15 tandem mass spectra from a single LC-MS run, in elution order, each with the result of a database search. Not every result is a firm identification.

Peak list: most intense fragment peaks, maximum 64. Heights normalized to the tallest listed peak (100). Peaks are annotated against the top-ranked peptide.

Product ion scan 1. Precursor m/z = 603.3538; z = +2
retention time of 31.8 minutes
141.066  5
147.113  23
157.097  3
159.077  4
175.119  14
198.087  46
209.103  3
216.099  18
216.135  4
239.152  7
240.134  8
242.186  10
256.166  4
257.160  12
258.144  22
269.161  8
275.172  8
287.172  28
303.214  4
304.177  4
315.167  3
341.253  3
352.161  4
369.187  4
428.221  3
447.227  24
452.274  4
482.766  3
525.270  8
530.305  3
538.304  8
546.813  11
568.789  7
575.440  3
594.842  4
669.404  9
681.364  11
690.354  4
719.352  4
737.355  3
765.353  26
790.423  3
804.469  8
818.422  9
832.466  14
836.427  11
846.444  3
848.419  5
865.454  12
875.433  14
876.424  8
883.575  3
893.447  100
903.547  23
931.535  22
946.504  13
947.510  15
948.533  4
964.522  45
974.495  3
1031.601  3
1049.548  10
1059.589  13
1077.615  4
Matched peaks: y1 +K at 147.113, y2 +Q at 275.172, y7 at 865.454, y8 +V at 964.522, y8++ at 482.766, y9++ +K at 546.813, b2 +IK at 242.186, b3 +V at 341.253, b6 +GRD at 669.404, b7 +Y at 832.466, b8 +V at 931.535, b9 +Q at 1059.589, b9++ at 530.305, y2-H2O at 257.160, y2-NH3 at 258.144, y6-H2O at 790.423, y7-NH3 at 848.419, y8-H2O at 946.504, y9-NH3++ at 538.304, a7 at 804.469, a8 at 903.547, a9 at 1031.601, precursor-NH3++ at 594.842, y8-H2O isotope at 947.510
Possible identities: {"IKVGRDYVQK": "99%"}
Explained intensity: 40% | Measured neutral mass: 1204.693 Da

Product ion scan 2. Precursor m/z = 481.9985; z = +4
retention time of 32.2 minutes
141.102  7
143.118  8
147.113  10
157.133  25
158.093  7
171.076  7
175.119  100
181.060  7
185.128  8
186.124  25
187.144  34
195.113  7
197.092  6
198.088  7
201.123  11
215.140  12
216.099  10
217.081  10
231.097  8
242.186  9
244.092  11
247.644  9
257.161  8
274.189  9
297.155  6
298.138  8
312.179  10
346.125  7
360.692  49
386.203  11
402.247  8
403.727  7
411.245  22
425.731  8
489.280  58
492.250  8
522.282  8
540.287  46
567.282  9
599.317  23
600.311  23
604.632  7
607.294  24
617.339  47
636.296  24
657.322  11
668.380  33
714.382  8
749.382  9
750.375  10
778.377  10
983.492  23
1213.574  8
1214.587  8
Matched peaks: y1 +R at 175.119, y2 +H at 312.179, y3 +V at 411.245, y4 +E at 540.287, y5 +K at 668.380, y8 +DEA at 983.492, y8++ at 492.250, y10 +TE at 1213.574, y10++ at 607.294, y13++ +ENV at 778.377, y16+++ +AGK at 604.632, b2 +LA at 185.128, y1-NH3 at 158.093, y4-H2O at 522.282, y7-H2O++ at 425.731, a2 at 157.133, int. AGK at 257.161, int. TED at 346.125, int. AGKE at 386.203, y10 isotope at 1214.587
Possible identities: {"LAGKENVTEDEAKEVHR": "99%"}
Explained intensity: 43% | Measured neutral mass: 1923.965 Da
Apparently also in the isolation window: LKQQSELQSQVR [z=3] - b2 at 242.186, y2 at 274.189, y3 at 402.247, y4 at 489.280, y5 at 617.339, b6 at 714.382

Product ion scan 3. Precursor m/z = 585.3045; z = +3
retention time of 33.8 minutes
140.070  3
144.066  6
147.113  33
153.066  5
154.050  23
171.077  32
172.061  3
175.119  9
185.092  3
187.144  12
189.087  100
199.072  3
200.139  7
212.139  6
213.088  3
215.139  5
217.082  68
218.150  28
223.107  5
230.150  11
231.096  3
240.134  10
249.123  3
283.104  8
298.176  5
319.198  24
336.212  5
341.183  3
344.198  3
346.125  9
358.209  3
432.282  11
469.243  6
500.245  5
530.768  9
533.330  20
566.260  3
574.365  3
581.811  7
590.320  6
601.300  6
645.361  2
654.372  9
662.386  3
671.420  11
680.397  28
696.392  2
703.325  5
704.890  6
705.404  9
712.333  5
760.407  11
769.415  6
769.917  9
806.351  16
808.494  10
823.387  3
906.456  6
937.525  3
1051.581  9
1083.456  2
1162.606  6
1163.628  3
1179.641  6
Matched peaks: y1 +K at 147.113, y2 +A at 218.150, y3 +T at 319.198, y4 +L at 432.282, y5 +T at 533.330, y6 +F at 680.397, y7 +K at 808.494, y9 +NE at 1051.581, y10 +Q at 1179.641, y10++ at 590.320, y11++ +K at 654.372, y12++ +T at 704.890, y13++ +E at 769.415, b2 +SE at 217.082, b3 +E at 346.125, b6 +TKQ at 703.325, y2-H2O at 200.139, y6-H2O at 662.386, y10-NH3 at 1162.606, y10-NH3++ at 581.811, y11-H2O++ at 645.361, y13-H2O++ at 760.407, b2-H2O at 199.072, a2 at 189.087, int. TL-CO at 187.144, int. TK-H2O at 212.139, int. ET-H2O at 213.088, int. TL at 215.139, int. TK at 230.150, int. ET at 231.096, int. FT at 249.123, int. TKQ at 358.209, int. KQNE at 500.245, y13++ isotope at 769.917
Possible identities: {"SEETKQNEKFTLTAK": "99%"}
Explained intensity: 70% | Measured neutral mass: 1752.892 Da

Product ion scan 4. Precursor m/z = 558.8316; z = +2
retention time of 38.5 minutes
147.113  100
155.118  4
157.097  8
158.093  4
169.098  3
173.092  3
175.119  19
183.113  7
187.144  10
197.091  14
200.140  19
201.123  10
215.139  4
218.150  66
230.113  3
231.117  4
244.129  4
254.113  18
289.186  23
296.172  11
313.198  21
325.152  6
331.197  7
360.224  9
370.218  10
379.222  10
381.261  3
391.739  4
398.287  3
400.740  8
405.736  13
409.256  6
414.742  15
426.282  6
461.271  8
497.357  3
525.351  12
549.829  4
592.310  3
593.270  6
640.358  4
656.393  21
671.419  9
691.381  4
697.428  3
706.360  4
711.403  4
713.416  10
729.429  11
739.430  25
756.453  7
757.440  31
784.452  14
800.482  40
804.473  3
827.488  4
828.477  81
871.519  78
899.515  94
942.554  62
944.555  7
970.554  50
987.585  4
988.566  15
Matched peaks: y1 +K at 147.113, y2 +A at 218.150, y3 +A at 289.186, y4 +A at 360.224, y5 +T at 461.271, y6 +M at 592.310, y7 +V at 691.381, b2 +VG at 157.097, b3 +R at 313.198, b4 +I at 426.282, b5 +V at 525.351, b6 +M at 656.393, b7 +T at 757.440, b7++ at 379.222, b8 +A at 828.477, b8++ at 414.742, b9 +A at 899.515, b10 +A at 970.554, y2-H2O at 200.140, y2-NH3 at 201.123, y9-H2O at 942.554, b3-NH3 at 296.172, b4-NH3 at 409.256, b7-H2O at 739.430, b7-H2O++ at 370.218, b8-H2O++ at 405.736, a4 at 398.287, a5 at 497.357, a8 at 800.482, a9 at 871.519, precursor-H2O++ at 549.829, int. TA at 173.092, int. VM at 231.117, int. TAA at 244.129
Possible identities: {"VGRIVMTAAAK": "99%"}
Explained intensity: 80% | Measured neutral mass: 1115.649 Da

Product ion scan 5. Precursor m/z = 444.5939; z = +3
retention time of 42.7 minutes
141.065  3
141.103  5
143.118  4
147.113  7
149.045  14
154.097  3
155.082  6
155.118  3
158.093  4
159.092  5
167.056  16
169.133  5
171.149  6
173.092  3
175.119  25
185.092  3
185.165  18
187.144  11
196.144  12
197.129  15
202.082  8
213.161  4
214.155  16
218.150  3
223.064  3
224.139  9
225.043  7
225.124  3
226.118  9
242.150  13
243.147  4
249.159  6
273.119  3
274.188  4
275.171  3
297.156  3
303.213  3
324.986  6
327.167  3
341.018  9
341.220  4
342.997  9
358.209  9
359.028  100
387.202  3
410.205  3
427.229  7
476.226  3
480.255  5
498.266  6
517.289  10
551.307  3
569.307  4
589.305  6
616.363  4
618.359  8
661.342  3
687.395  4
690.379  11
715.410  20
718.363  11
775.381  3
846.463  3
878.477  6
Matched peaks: y1 +K at 147.113, y2 +A at 218.150, y6 at 618.359, y7 +P at 715.410, y7++ at 358.209, y8 +Y at 878.477, b2 +VL at 213.161, b3 +Q at 341.220, y10-H2O++ at 551.307, a2 at 185.165
Possible identities: {"VLQLYPSNKAAK": "99%"}
Explained intensity: 15% | Measured neutral mass: 1330.760 Da

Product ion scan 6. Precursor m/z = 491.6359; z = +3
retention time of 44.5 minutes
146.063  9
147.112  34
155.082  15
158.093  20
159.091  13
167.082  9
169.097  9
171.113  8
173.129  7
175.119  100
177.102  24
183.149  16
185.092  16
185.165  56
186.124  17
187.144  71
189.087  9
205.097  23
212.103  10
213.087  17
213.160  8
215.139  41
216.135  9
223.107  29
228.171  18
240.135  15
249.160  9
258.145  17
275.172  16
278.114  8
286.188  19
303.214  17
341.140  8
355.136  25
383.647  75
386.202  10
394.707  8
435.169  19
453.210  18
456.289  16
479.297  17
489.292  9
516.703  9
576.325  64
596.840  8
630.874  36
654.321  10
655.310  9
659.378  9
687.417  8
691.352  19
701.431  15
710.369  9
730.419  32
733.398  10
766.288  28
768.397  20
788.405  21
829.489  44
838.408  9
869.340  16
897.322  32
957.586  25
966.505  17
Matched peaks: y1 +K at 147.112, y3 +GA at 275.172, y6 +KQQ at 659.378, y7 +A at 730.419, y8 +V at 829.489, y9 +K at 957.586, y9++ at 479.297, y12++ +GFV at 630.874, y13++ +L at 687.417, b2 +VL at 213.160, y3-NH3 at 258.145, y4-NH3 at 386.202, a2 at 185.165
Possible identities: {"VLGFVKVAKQQGAK": "99%"}
Explained intensity: 23% | Measured neutral mass: 1471.886 Da

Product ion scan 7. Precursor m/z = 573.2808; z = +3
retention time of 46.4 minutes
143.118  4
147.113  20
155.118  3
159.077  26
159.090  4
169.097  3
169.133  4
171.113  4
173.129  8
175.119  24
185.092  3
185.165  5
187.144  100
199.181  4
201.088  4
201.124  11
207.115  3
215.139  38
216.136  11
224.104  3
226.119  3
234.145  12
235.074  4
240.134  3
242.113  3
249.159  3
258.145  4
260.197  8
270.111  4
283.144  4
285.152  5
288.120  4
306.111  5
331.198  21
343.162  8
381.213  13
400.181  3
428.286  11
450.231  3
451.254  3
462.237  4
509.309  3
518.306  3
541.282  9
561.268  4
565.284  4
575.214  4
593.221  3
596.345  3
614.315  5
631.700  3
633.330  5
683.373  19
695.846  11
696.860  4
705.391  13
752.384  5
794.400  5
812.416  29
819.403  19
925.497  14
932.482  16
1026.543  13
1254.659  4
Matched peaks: y1 +K at 147.113, y2 +S at 234.145, y3 +F at 381.213, y4 +K at 509.309, y5 +S at 596.345, y6 +S at 683.373, y7 +E at 812.416, y8 +I at 925.497, y9 +T at 1026.543, y11 +EV at 1254.659, b2 +TG at 159.077, b3 +M(ox) at 306.111, b6 +SAE at 593.221, y2-H2O at 216.136, y7-H2O at 794.400, b3-CH4SO at 242.113, b5-CH4SO at 400.181, b6-H2O at 575.214, int. SAE-H2O at 270.111, int. SAE at 288.120
Possible identities: {"TGM(ox)SAEVTIESSKFSK": "99%"}
Explained intensity: 32% | Measured neutral mass: 1716.821 Da

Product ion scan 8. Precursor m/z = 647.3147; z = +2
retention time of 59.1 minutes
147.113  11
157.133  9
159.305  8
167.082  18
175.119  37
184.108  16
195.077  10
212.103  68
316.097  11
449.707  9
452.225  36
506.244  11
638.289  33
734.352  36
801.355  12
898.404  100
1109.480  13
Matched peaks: y1 +R at 175.119, y3 +YN at 452.225, y5 +AD at 638.289, y6 +Y at 801.355, y7 +P at 898.404, y7++ at 449.707, a2 at 157.133, int. PN-CO at 184.108, int. PN at 212.103
Possible identities: {"ALPNPYADYNR": "99%"}
Explained intensity: 73% | Measured neutral mass: 1292.615 Da

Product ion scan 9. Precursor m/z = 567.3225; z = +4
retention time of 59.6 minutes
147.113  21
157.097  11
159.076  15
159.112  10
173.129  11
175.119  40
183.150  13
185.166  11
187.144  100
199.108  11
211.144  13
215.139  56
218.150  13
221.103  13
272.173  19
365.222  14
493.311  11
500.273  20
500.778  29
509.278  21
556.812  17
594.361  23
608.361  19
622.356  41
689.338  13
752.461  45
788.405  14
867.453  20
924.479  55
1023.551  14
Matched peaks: y1 +K at 147.113, y2 +A at 218.150, y3 +F at 365.222, y4 +K at 493.311, y5 +T at 594.361, y8 +DSA at 867.453, y9 +G at 924.479, y10 +V at 1023.551, b9++ at 509.278, b11++ +LL at 622.356, b2-NH3 at 211.144, b9-H2O++ at 500.273, b10-H2O++ at 556.812
Possible identities: {"KVLEHTAHTLLVGDSATKFAK": "90%"}
Explained intensity: 40% | Measured neutral mass: 2265.261 Da

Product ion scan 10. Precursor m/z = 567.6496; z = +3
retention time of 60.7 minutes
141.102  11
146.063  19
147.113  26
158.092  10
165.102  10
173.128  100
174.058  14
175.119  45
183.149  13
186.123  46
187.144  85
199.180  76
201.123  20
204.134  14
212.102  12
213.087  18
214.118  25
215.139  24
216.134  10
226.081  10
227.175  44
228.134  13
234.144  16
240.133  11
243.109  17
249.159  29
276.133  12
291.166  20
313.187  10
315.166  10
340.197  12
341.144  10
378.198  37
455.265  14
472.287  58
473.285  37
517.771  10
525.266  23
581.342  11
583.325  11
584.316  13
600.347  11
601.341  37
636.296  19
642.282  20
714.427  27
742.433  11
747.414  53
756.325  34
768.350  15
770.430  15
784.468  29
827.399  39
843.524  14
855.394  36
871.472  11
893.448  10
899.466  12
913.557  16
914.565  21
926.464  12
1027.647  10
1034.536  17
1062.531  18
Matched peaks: y1 +R at 175.119, b2 +VQ at 228.134, b4++ +LR at 249.159, b7 +SGE at 770.430, b8 +E at 899.466, y1-NH3 at 158.092
Possible identities: {"VQLRSGEEKFPGVVR": "60%"}
Measured neutral mass: 1699.927 Da
Apparently also in the isolation window: LLIYEGNKRASGVPDQFSGSK [z=4] - y1 at 147.113, b2 at 227.175, y2 at 234.144, y3 at 291.166, y4 at 378.198, y5 at 525.266, y7 at 768.350

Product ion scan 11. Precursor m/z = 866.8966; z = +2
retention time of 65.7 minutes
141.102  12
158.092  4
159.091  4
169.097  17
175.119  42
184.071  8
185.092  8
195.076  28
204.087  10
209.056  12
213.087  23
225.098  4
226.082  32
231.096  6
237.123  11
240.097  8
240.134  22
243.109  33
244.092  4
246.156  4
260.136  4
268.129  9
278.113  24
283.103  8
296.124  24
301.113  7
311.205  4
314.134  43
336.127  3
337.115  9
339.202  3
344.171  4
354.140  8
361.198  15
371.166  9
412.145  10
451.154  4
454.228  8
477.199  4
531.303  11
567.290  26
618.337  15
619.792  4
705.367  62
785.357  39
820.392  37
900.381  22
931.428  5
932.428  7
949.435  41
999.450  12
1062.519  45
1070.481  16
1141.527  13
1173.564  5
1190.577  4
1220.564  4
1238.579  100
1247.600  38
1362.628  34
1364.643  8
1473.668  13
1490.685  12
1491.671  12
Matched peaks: y1 +R at 175.119, y2 +W at 361.198, y4 +GL at 531.303, y5 +S at 618.337, y6 +S at 705.367, y7 +D at 820.392, y8 +E at 949.435, y9 +L at 1062.519, y10 +Q at 1190.577, y11 +G at 1247.600, y12 +D at 1362.628, y13 +Q at 1490.685, b2 +NQ at 243.109, b3 +Q at 371.166, y1-NH3 at 158.092, y2-NH3 at 344.171, y8-H2O at 931.428, y13-NH3 at 1473.668, b2-H2O at 225.098, b2-NH3 at 226.082, b3-NH3 at 354.140, int. QD at 244.092, int. QDG at 301.113, immonium W at 159.091
Possible identities: {"NQQDGQLEDSSGLWR": "99%"}
Explained intensity: 45% | Measured neutral mass: 1731.779 Da

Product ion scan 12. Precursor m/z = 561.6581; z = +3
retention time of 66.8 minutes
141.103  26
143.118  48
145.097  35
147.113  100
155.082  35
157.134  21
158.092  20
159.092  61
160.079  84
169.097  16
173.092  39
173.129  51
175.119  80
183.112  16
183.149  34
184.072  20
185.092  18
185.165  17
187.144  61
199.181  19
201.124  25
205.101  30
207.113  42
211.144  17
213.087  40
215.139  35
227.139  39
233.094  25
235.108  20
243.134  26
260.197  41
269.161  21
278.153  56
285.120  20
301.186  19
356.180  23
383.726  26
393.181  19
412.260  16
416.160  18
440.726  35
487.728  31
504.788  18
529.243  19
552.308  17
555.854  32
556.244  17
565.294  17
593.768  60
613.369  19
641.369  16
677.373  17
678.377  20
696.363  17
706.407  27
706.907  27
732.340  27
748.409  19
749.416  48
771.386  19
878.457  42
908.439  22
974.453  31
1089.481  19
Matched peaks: y1 +K at 147.113, y2 +I at 260.197, y3++ +I at 187.144, y9++ at 555.854, y10++ +D at 613.369, y11++ +W at 706.407, b2 +AT at 173.092, y7-H2O++ at 412.260, b2-H2O at 155.082, a2 at 145.097, immonium W at 159.092, y11++ isotope at 706.907
Possible identities: {"ATVWDLRKNEPIIK": "99%"}
Explained intensity: 25% | Measured neutral mass: 1681.952 Da

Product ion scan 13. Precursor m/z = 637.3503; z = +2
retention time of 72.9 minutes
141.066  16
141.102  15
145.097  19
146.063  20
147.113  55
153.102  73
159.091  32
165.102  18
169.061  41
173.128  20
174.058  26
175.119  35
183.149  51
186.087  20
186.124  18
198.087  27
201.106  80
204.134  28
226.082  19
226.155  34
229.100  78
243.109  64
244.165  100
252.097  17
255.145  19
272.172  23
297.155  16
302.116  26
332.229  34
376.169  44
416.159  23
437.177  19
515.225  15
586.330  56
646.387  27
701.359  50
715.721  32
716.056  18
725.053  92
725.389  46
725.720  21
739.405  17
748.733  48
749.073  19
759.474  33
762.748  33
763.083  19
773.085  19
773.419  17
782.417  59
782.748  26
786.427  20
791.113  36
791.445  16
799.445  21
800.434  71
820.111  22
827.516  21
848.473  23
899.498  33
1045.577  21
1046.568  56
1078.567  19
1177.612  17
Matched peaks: y1 +K at 147.113, y2 +G at 204.134, y3 +K at 332.229, y6 +NTV at 646.387, y7 +I at 759.474, b1 +(ac)-M at 174.058, b2 +Q at 302.116, b3 +N at 416.159, b4 +V at 515.225, y2-H2O at 186.124, a1 at 146.063
Possible identities: {"(ac)-MQNVINTVKGK": "90%"}
Explained intensity: 14% | Measured neutral mass: 1272.686 Da

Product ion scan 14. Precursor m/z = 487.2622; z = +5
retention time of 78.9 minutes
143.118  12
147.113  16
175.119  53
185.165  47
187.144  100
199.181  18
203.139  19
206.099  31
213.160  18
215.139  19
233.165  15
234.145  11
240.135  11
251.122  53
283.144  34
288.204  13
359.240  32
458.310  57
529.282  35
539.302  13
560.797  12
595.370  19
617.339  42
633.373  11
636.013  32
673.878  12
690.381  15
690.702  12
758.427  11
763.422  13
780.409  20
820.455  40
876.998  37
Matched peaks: y1 +R at 175.119, y2 +L at 288.204, y3 +A at 359.240, y4 +V at 458.310, y5 +H at 595.370, y14++ at 820.455, y15++ +I at 876.998, a2 at 251.122
Possible identities: {"MFSGEKINFTENRAVLHVALR": "90%"}
Explained intensity: 34% | Measured neutral mass: 2431.275 Da

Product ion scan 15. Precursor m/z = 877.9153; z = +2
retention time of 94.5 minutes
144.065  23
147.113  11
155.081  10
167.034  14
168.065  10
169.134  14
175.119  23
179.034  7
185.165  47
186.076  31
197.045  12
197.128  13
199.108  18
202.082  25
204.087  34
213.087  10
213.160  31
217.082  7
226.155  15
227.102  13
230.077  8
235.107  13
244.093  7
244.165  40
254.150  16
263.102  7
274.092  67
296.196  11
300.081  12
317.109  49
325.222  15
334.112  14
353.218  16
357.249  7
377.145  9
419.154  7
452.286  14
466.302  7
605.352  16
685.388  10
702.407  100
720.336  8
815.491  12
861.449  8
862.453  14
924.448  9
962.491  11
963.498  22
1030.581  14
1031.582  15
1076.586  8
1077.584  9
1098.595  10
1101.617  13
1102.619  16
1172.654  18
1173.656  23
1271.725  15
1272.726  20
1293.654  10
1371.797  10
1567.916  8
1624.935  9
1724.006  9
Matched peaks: y1 +K at 147.113, y2 +P at 244.165, y3 +L at 357.249, y8 at 861.449, y9 +T at 962.491, b2 +SN at 202.082, b3 +D at 317.109, y2-H2O at 226.155, b3-NH3 at 300.081
Possible identities: {"SNDFSEITGGFDQLPK": "90%"}
Explained intensity: 16% | Measured neutral mass: 1753.816 Da

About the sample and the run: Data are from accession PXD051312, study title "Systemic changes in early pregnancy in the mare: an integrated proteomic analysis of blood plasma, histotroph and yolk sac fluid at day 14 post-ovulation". The sample comes from Equus caballus. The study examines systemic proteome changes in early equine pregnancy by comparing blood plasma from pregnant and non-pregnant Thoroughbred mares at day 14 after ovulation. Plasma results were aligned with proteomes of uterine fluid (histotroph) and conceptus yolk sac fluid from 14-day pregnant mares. Digestion protease: trypsin. Tandem mass spectra were obtained by HCD.